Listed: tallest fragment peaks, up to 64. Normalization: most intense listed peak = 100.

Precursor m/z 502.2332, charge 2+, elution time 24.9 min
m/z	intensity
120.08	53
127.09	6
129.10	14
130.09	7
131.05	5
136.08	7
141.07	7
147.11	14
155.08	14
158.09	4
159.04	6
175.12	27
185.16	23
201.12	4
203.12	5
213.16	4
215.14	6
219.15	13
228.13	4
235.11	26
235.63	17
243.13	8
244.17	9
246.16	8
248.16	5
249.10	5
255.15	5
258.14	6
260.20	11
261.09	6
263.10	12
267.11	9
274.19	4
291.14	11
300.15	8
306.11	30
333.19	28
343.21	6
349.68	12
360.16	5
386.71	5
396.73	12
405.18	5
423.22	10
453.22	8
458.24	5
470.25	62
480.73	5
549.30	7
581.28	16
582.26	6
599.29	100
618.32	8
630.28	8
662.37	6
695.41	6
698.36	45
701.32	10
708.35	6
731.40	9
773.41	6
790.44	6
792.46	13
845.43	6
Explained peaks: 175.12: y1; 246.16: y2; 333.19: y3; 470.25: y4; 235.63: y4^2; 599.29: y5; 300.15: y5^2; 698.36: y6; 349.68: y6^2; 845.43: y7; 423.22: y7^2; 159.04: b1; 306.11: b2; 405.18: b3; 158.09: y1-NH3; 453.22: y4-NH3; 581.28: y5-H2O; 582.26: y5-NH3; 291.14: y5-H2O^2; 131.05: a1; 249.10: EH-H2O internal; 267.11: EH internal; 120.08: imm(F)
Peptide matches:
#1 (+43.01)-DFVEHSAR (almost certain)
Modified residues: carbamylation on the N-terminus
Calculated mass: 1002.4519 Da
Error: -0.1 ppm
Share of listed intensity explained: 58%
Backbone bonds with an ion: 7 of 7
From protein: Phosphoenolpyruvate carboxykinase [GTP], mitochondrial (PCK2, Q16822)
Position in protein: 46-53
Residues whose order the peaks leave open: none

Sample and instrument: Species: Homo sapiens. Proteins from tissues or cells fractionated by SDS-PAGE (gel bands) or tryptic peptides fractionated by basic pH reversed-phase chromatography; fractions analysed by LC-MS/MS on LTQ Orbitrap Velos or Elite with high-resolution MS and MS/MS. Experimental condition: clinical group: histologically normal; time: adult; material: CD4+ T cells; extract: basic reversed-phase peptide fractionation; method: basic reversed-phase fractionation, LTQ Orbitrap Elite; fraction: 08. Digested with trypsin. MS2 fragmentation method: HCD.